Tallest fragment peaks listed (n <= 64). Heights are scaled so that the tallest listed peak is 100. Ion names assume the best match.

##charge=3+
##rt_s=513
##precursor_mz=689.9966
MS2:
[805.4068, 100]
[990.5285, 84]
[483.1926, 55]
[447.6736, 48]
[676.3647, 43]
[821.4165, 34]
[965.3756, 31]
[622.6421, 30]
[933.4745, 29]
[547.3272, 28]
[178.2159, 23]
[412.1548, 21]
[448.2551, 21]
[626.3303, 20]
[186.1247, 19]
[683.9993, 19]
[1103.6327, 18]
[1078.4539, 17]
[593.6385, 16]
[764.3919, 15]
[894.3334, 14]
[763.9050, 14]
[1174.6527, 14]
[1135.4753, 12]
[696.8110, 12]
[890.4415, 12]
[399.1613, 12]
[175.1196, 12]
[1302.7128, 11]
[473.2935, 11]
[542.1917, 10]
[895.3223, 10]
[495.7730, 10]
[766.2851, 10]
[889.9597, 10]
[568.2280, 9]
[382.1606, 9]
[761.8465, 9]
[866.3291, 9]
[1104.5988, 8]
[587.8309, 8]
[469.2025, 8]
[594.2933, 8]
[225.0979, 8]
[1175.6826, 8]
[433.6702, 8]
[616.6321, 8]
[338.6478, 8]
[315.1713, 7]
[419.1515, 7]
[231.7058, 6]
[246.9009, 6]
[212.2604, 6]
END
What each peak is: none
Candidates: not identified
Observed mass: 2066.968 Da

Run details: The sample comes from Pyropia haitanensis. Freeze-dried thalli lysed in SDT buffer, acetone-precipitated, trypsin-digested, desalted; peptides fractionated and analysed by nano-LC (Easy-nLC 1200, PepMap C18) MS/MS on an Orbitrap Fusion Lumos; label-free quantification. Experimental condition: material: thalli; treatment: hydrated (control). Digested with trypsin. Instrument: Orbitrap Fusion Lumos; fragmentation: HCD.